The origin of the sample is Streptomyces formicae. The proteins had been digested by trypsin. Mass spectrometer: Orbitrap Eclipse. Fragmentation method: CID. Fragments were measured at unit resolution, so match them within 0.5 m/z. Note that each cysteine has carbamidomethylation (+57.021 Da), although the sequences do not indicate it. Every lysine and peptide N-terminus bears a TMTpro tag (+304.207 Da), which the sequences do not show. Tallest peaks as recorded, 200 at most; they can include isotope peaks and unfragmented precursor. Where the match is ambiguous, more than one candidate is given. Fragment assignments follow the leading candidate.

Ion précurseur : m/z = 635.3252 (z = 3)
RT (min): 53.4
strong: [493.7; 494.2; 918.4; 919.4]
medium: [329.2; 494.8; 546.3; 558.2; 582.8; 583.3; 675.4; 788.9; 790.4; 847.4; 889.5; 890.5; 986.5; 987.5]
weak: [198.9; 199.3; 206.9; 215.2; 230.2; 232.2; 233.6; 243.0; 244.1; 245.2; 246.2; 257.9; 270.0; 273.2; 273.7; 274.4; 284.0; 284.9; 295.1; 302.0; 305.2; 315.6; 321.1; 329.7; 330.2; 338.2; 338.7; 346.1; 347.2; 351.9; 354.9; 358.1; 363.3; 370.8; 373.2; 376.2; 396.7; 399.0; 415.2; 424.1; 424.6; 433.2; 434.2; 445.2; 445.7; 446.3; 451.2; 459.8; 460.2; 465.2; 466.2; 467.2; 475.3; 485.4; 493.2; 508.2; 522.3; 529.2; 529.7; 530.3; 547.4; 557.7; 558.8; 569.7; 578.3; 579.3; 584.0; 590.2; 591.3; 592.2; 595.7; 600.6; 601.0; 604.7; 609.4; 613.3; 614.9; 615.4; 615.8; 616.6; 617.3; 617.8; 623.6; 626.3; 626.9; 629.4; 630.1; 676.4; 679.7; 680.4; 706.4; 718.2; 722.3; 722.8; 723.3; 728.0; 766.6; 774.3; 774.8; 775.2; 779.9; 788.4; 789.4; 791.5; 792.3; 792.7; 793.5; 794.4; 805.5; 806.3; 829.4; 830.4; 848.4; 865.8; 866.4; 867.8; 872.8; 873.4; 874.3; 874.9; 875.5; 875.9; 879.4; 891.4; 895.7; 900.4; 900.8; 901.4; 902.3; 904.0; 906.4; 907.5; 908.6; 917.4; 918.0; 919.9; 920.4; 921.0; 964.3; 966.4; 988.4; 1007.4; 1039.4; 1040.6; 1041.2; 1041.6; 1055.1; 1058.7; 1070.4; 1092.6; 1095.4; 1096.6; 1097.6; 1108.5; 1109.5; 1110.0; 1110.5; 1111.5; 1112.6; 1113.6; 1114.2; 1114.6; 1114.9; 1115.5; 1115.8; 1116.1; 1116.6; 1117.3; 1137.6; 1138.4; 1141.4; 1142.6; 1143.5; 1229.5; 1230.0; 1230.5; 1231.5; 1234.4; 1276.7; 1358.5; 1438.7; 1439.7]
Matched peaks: y8 2+ = 494.2, b6 = 918.4, b6 isotope = 919.4, a7 = 987.5, y8 = 986.5, b3 = 675.4, y7 = 889.5, y10 2+ = 558.2, b4 = 790.4, y3 = 329.2, b2 = 546.3, b5 = 847.4, y11 2+ = 615.4, b11 2+ = 788.4, b1 = 433.2, y10 = 1114.6, b4 isotope = 791.5, b3 isotope = 676.4, b8 = 1112.6, y4 = 466.2, b5 isotope = 848.4, b6-H2O = 900.4, y7 2+ = 445.2, b2 isotope = 547.4
Likeliest peptide: QLEDGAPPYYHPGR - 99%
PTMs: only the fixed ones | Molecular formula: C80[13C]7H127N21[15N]2O25 | Monoisotopic mass: 1902.9549 Da | Precursor error: -0.6 ppm | Matched intensity: 47% | Bond coverage: 10 of 13 | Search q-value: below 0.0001 | Precursor neutral mass: 1902.954 Da | Residues whose order the peaks leave open: P12-R14